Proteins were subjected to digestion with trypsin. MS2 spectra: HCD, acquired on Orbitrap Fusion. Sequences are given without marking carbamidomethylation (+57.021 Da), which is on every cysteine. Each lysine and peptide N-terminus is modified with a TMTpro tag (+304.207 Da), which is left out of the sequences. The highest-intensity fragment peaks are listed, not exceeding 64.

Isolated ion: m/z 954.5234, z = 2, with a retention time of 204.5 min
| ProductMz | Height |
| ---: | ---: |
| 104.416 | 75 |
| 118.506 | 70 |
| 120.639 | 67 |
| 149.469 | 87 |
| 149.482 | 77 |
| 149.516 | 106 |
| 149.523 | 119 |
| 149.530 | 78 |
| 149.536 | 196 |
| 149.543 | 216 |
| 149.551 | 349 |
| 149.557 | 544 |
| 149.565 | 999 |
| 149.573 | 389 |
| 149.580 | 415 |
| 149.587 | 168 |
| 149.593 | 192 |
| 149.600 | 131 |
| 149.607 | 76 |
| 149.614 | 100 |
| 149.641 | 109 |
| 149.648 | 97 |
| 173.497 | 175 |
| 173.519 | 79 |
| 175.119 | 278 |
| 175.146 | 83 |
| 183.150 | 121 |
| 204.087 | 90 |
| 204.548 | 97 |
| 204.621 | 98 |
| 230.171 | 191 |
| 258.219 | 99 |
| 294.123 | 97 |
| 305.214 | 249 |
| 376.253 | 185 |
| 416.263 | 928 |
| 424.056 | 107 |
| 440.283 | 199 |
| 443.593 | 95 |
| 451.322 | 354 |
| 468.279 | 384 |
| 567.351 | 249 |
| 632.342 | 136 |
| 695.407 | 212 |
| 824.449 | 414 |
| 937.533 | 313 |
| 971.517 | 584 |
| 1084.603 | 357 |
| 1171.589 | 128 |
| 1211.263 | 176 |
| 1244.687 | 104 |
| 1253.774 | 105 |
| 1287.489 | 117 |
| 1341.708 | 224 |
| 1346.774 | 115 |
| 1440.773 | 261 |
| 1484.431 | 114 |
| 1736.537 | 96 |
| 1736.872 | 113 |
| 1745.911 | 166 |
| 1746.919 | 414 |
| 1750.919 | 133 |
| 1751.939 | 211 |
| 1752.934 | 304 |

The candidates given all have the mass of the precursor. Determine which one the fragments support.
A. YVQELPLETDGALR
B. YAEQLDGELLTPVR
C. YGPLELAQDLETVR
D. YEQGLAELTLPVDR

A, that is, YVQELPLETDGALR.

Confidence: 99%
Fragment annotation:
| m/z | ion |
|---|---|
| 175.119 | y1 |
| 416.263 | y4 |
| 632.342 | y6 |
| 971.517 | y9 |
| 1084.603 | y10 |
| 1341.708 | y12 |
| 1440.773 | y13 |
| 468.279 | b1 |
| 567.351 | b2 |
| 695.407 | b3 |
| 824.449 | b4 |
| 937.533 | b5 |
| 440.283 | a1 |
| 305.214 | whole tag |